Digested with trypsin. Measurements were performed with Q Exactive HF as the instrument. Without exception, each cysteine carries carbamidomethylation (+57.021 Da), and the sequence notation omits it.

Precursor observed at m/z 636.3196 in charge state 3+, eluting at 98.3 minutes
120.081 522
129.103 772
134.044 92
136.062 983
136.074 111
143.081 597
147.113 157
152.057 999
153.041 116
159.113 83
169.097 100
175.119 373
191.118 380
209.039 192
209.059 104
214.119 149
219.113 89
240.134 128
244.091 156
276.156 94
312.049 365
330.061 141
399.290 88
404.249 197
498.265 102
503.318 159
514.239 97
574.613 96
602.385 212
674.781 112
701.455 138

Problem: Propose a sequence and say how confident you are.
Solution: {"AAAFEDQENETVVVKEK": "high, 99%"}

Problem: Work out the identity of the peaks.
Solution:
immonium F: 120.081
y1-H2O: 129.103
b2: 143.081
y1: 147.113
b3: 214.119
y2: 276.156
y3: 404.249
y4: 503.318
y5: 602.385
y6: 701.455

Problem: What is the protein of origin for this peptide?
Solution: Talin-1 (Tln1, P26039), residues 2477 to 2493.